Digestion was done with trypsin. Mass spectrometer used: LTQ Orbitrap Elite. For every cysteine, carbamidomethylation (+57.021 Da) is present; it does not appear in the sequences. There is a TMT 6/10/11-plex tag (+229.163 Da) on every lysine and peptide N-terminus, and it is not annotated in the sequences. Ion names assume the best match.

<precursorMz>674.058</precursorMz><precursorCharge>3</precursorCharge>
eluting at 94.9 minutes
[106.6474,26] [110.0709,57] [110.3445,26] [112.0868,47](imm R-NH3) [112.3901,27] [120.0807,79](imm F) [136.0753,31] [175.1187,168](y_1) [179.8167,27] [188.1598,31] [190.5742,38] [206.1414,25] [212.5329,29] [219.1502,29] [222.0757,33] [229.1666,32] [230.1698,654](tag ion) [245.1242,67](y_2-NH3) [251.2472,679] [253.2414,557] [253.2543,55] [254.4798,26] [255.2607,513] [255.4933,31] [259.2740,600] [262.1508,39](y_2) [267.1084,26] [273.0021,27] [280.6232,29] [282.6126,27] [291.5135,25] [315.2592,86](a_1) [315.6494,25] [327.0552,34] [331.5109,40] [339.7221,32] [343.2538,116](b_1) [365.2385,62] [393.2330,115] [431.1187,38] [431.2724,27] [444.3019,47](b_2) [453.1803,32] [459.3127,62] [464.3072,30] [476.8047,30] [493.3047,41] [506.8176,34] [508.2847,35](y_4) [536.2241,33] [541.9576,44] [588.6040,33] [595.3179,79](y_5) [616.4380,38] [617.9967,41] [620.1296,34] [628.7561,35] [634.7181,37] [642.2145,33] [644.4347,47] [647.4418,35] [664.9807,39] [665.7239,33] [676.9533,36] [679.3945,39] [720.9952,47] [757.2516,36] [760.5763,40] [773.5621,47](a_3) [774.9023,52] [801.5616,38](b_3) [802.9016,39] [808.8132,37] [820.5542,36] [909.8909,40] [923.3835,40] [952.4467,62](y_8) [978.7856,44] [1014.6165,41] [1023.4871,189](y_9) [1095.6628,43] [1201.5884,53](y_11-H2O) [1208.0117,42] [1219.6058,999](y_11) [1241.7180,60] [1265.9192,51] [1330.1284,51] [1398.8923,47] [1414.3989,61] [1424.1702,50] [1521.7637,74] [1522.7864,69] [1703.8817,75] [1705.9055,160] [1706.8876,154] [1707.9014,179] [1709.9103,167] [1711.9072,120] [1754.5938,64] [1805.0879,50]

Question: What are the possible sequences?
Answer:
1. ITKPVANNESFVSR (confidence 99%)